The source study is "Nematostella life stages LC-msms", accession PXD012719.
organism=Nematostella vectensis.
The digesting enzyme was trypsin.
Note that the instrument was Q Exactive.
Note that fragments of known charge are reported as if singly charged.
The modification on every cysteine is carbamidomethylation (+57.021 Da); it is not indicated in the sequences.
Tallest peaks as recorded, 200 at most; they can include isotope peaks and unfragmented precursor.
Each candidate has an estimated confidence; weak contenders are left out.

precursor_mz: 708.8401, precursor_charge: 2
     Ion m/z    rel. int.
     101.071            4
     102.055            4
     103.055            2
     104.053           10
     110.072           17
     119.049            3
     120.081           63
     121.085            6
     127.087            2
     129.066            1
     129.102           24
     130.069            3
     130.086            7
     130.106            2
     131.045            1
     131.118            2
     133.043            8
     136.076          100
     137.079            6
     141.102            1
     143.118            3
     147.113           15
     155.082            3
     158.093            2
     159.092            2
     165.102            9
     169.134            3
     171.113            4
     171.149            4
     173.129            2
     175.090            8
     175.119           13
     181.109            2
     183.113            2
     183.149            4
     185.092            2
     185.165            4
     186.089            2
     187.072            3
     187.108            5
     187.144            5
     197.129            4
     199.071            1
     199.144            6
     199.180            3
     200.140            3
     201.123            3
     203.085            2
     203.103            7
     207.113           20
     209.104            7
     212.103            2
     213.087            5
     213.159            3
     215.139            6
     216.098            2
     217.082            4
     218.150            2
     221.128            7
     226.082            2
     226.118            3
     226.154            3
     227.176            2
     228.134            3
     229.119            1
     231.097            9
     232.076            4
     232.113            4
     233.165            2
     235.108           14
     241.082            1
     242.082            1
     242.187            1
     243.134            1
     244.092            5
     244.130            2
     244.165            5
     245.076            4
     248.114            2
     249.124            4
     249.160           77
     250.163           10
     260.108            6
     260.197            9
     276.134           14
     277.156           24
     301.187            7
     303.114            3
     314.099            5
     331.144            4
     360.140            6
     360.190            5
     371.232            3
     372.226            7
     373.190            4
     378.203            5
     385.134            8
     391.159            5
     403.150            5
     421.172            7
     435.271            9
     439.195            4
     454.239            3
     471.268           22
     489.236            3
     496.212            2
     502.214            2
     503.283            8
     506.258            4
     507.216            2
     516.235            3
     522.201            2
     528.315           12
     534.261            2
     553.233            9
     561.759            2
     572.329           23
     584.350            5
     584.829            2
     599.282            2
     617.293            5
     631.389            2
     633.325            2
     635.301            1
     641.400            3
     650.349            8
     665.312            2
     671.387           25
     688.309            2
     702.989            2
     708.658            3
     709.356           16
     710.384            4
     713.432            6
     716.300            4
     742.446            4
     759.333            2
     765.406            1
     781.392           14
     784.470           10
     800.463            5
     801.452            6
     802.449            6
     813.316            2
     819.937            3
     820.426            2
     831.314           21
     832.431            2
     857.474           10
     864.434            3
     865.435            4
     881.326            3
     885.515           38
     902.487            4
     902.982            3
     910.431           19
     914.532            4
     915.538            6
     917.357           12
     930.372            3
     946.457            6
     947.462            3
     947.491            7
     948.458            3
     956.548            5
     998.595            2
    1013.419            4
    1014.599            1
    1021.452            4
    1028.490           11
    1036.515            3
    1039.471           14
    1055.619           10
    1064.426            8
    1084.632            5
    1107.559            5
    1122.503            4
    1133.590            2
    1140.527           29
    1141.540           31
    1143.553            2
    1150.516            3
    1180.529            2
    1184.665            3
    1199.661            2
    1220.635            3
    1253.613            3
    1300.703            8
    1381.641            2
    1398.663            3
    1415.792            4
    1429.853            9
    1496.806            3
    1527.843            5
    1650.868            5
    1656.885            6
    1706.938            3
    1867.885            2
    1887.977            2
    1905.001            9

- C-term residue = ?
  Lysine, K.

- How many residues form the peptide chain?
  Residue count: 11.

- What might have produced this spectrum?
  YLTEEMFNELK
Certainty: very high, 99%

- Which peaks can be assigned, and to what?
  147.113  y(1)
260.197  y(2)
503.283  y(4)
650.349  y(5)
781.392  y(6)
910.431  y(7)
1039.471  y(8)
1140.527  y(9)
1253.613  y(10)
277.156  b(2)
378.203  b(3)
129.102  y(1)-H2O
130.086  y(1)-NH3
242.187  y(2)-H2O
371.232  y(3)-H2O
633.325  y(5)-NH3
1122.503  y(9)-H2O
561.759  y(9)-H2O^2+
360.190  b(3)-H2O
489.236  b(4)-H2O
249.160  a(2)
360.140  int(TEE)
391.159  int(FNE)
522.201  int(EMFN)
102.055  imm E
104.053  imm M
120.081  imm F
136.076  imm Y
121.085  imm F 13C
130.106  y(1)-H2O 13C
137.079  imm Y 13C
250.163  a(2) 13C
1141.540  y(9) 13C

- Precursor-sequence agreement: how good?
  The calculated m/z is 708.8394, so the error is +1.0 ppm.